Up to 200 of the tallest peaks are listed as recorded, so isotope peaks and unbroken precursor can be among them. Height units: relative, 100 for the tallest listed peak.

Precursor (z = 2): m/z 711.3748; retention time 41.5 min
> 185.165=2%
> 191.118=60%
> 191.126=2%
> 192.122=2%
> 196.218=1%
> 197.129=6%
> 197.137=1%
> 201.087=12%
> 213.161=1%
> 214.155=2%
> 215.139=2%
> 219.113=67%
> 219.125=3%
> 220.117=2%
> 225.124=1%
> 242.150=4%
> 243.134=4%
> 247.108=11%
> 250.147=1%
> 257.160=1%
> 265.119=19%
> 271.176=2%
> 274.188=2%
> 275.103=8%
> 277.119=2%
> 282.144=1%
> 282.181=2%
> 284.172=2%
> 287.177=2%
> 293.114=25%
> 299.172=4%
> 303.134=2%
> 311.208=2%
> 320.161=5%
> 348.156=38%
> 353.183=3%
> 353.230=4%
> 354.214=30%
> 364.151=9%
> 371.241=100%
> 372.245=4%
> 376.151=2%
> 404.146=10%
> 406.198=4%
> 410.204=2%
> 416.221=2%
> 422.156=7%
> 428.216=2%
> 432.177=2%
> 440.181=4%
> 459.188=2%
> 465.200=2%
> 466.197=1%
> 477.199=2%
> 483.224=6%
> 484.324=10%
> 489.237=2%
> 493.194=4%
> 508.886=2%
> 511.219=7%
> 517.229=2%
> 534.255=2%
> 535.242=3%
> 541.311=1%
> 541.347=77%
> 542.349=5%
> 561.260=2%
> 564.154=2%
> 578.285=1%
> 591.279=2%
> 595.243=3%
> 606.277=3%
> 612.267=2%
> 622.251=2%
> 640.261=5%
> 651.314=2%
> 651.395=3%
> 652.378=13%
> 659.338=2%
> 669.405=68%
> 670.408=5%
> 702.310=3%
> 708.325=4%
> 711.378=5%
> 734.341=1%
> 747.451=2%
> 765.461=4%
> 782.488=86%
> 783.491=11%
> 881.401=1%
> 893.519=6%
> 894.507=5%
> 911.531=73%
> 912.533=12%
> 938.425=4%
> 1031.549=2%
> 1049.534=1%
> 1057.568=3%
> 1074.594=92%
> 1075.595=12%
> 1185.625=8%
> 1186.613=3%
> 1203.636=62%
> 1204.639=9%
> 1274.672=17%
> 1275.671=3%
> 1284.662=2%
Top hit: FAEYELQGIPVR, secure, 99%
Modified residues: none | Precursor error: -0.0 ppm | Residues whose order the peaks leave open: V11-R12
Annotated peaks: 274.188: y2 +VR, 371.241: y3 +P, 484.324: y4 +I, 541.347: y5 +G, 669.405: y6 +Q, 782.488: y7 +L, 911.531: y8 +E, 1074.594: y9 +Y, 1203.636: y10 +E, 1274.672: y11 +A, 219.113: b2 +FA, 348.156: b3 +E, 511.219: b4 +Y, 640.261: b5 +E, 881.401: b7 +LQ, 938.425: b8 +G, 257.160: y2-17, 353.230: y3-18, 354.214: y3-17, 652.378: y6-17, 765.461: y7-17, 893.519: y8-18, 894.507: y8-17, 1057.568: y9-17, 1185.625: y10-18, 1186.613: y10-17, 622.251: b5-18, 191.118: a2, 320.161: a3, 483.224: a4, 612.267: a5, 711.378: precursor^2, 197.129: PV internal, 201.087: AE internal, 214.155: LQ-28 internal, 215.139: EL-28 internal, 225.124: EL-18 internal, 242.150: LQ internal, 243.134: EL internal, 265.119: EY-28 internal, 275.103: EY-18 internal, 293.114: EY internal, 299.172: LQG internal, 364.151: AEY internal, 404.146: EYE-18 internal, 406.198: YEL internal, 422.156: EYE internal, 428.216: ELQG internal, 493.194: AEYE internal, 534.255: YELQ internal, 535.242: EYEL internal, 192.122: a2 isotope, 220.117: b2 isotope, 372.245: y3 isotope, 542.349: y5 isotope, 670.408: y6 isotope, 783.491: y7 isotope, 912.533: y8 isotope, 1075.595: y9 isotope, 1204.639: y10 isotope, 1275.671: y11 isotope

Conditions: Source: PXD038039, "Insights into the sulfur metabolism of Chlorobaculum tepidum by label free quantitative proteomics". The sample derives from Chlorobaculum tepidum TLS. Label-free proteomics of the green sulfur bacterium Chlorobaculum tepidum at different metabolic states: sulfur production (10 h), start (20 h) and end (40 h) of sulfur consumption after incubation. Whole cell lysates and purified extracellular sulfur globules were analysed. Lysis in S-TRAP buffer, TCEP/IAA, S-TRAP digestion, C18 desalting; nanoLC (C18, 45 min gradient for globules, 180 min for cells) on Orbitrap Fusion Lumos, DDA, HCD. Sample details: material: extracellular sulfur globules; time: 20 hours post incubation. Proteins were proteolysed with trypsin. Precursor fragmentation: HCD.